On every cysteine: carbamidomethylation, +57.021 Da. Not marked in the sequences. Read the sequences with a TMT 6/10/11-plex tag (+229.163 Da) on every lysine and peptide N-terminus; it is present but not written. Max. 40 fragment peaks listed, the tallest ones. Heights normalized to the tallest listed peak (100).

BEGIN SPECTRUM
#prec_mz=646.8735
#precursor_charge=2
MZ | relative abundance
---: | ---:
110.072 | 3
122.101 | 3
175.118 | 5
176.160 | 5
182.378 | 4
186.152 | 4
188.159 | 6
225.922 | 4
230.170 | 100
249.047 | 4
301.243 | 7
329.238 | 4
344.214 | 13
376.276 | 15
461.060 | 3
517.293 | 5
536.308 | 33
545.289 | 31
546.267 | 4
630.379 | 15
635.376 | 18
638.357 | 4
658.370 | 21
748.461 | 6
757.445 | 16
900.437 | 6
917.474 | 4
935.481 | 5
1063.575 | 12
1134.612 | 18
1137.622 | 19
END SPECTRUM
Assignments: {"y1 +K": 376.276, "y2 +C": 536.308, "y3 +V": 635.376, "y4 +L": 748.461, "b1 +N": 344.214, "b3 +SN": 545.289, "b4 +L": 658.370, "b5 +V": 757.445, "b6 +C": 917.474, "a3": 517.293, "a4": 630.379, "p-NH3^2+": 638.357, "whole tag": 230.170}
Suggested sequence: NSNLVCK
P(correct): 0.98
Modifications: only the fixed ones
Molecular formula: C49[13C]8H99N13[15N]2O16S
Calculated mass: 1291.7324 Da
Precursor error: +0.0 ppm
Backbone bonds with an ion: 5 of 6
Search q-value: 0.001

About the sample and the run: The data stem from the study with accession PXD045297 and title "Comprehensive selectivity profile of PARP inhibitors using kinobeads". Biological source: Homo sapiens. Recorded for this sample: material: lysate mix of HEK293, K-562, HepG2 cells and placenta; method: kinobeads pull-down, TMT labelled. Protease for the digest: trypsin.